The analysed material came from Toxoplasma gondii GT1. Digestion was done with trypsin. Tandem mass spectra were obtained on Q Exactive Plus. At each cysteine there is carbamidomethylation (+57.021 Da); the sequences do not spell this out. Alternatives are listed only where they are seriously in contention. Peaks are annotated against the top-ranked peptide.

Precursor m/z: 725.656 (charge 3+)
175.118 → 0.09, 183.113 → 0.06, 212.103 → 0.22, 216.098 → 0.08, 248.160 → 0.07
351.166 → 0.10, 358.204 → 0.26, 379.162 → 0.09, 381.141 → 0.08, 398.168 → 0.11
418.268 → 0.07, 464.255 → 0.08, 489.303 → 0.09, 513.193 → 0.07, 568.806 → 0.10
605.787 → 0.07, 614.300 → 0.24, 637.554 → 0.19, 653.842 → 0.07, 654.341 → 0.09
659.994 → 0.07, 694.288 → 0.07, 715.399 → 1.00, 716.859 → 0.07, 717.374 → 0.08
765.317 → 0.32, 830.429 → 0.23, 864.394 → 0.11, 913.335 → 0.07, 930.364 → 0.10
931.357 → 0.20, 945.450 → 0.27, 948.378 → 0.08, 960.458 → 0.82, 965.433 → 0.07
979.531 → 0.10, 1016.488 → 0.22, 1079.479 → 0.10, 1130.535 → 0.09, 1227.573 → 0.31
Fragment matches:
* 248.160 = y2 +TK
* 418.268 = y4 +GL
* 489.303 = y5 +A
* 715.399 = y7 +PE
* 358.204 = y7++
* 830.429 = y8 +D
* 945.450 = y9 +D
* 1016.488 = y10 +A
* 1130.535 = y11 +N
* 1227.573 = y12 +P
* 614.300 = y12++
* 948.378 = b8
* 605.787 = y12-NH3++
* 930.364 = b8-H2O
* 931.357 = b8-NH3
* 216.098 = a2
* 212.103 = int. PN
* 398.168 = int. PNAD
* 513.193 = int. PNADD
Top hit: QDDNKDMTPNADDPEAGLTK
Confidence in the match: high
Other possibilities: -
Modifications: none | Molecular formula: C87H139N25O38S | Calculated mass: 2173.9434 Da | Protein match: V-type proton ATPase subunit a (TGGT1_232830, S7WBT9) | Location: 182-201 | Taxon: Toxoplasma gondii | Residues whose order the peaks leave open: Q1-T8, P14-E15, G17-L18, T19-K20